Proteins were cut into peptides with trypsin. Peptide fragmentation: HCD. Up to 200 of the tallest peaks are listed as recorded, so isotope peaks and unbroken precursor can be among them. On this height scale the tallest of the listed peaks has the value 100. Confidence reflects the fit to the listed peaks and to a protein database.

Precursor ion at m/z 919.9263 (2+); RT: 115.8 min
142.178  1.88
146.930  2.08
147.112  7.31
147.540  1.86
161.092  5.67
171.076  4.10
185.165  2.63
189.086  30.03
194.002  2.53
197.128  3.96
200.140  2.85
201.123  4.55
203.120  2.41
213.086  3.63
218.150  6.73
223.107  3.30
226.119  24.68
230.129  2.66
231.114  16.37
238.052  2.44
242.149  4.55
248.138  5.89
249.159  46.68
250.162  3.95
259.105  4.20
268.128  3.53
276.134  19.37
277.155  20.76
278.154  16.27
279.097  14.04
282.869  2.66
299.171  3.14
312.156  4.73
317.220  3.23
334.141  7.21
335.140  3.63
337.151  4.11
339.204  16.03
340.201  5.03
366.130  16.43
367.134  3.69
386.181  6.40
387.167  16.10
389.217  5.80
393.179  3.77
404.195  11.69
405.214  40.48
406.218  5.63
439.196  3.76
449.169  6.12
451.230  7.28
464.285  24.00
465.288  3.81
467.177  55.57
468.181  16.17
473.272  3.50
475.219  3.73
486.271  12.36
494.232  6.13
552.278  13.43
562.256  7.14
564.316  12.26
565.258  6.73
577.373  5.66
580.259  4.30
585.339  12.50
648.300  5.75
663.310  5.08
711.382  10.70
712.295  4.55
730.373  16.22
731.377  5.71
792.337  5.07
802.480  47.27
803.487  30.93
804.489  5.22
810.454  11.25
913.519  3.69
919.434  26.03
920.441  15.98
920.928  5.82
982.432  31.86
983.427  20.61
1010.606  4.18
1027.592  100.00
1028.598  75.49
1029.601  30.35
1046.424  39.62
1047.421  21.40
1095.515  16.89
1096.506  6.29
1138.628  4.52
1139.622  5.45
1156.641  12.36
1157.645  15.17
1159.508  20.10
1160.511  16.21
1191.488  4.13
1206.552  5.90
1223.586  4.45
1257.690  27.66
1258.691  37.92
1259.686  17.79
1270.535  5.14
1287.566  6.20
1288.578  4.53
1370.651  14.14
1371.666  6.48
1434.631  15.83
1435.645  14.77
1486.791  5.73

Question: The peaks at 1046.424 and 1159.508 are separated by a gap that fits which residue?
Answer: For a gap of 113.084, the match is leucine or isoleucine (L/I), with residue mass 113.084.

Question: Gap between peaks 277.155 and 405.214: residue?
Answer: Between the peaks lies a gap of 128.059, matching glutamine (Q), for which the residue mass is 128.059.

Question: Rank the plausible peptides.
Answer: YIQFQIGNYM[+15.9949]ATDMK (secure)

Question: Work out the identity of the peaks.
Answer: [(147.112, "y1 +K"), (278.154, "y2 +M"), (393.179, "y3 +D"), (494.232, "y4 +T"), (565.258, "y5 +A"), (712.295, "y6 +M[+15.9949]"), (1046.424, "y9 +GNY"), (1159.508, "y10 +I"), (580.259, "y10^2+"), (1287.566, "y11 +Q"), (1434.631, "y12 +F"), (277.155, "b2 +YI"), (405.214, "b3 +Q"), (552.278, "b4 +F"), (648.300, "y6-CH4SO"), (982.432, "y9-CH4SO"), (1095.515, "y10-CH4SO"), (1270.535, "y11-NH3"), (663.310, "b5-NH3"), (249.159, "a2"), (299.171, "int QIG"), (389.217, "int IQF"), (404.195, "int QFQ"), (250.162, "a2 13C"), (406.218, "b3 13C"), (983.427, "y9-CH4SO 13C"), (1047.421, "y9 13C"), (1160.511, "y10 13C"), (1288.578, "y11 13C"), (1435.645, "y12 13C")]
Likely interfering peptide: TSYDITEPQPQLFVAK (2+), giving b2 189.086, y2 218.150, y3 317.220, y4 464.285, b4 467.177, y5 577.373, y7 802.480, y9 1027.592